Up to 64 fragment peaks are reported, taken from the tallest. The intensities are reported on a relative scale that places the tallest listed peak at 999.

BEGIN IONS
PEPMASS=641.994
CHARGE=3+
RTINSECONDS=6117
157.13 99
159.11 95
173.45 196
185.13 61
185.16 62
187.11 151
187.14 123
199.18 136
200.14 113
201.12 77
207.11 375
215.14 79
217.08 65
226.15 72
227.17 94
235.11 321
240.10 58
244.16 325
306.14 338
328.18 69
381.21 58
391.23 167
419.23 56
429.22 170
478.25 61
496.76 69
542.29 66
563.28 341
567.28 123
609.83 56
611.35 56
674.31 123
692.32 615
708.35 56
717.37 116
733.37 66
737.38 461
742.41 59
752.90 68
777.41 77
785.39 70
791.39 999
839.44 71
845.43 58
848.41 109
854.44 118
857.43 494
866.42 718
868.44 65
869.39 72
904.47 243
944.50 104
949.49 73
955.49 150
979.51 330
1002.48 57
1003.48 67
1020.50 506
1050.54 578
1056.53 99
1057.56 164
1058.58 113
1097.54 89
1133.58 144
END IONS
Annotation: 244.16 is y2+ +PK | 391.23 is y3+ +F | 563.28 is y5+ +GD | 692.32 is y6+ +E | 791.39 is y7+ +V | 904.47 is y8+ +I | 542.29 is b5+ | 742.41 is b7+ +VT | 857.43 is b8+ +D | 429.22 is b8++ | 1020.50 is b9+ +Y | 1133.58 is b10+ +I | 226.15 is y2-H2O+ | 674.31 is y6-H2O+ | 1002.48 is b9-H2O+ | 1003.48 is b9-NH3+
Proposed peptide: NEKGIVTDYIVEGDFPK (confidence 99%)
Modified residues: none | Calculated monoisotopic mass: 1922.9626 Da | Matched intensity: 39% | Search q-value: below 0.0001 | Measured neutral mass: 1922.960 Da | Residues whose order the peaks leave open: N1-I5, V6-T7, G13-D14, P16-K17

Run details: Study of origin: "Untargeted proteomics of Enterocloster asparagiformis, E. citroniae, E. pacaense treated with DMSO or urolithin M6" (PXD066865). Experimental condition: material: cell lysate; treatment: vehicle (DMSO); time: 4 h. Proteins were subjected to digestion with trypsin. For these measurements the instrument was Orbitrap Fusion.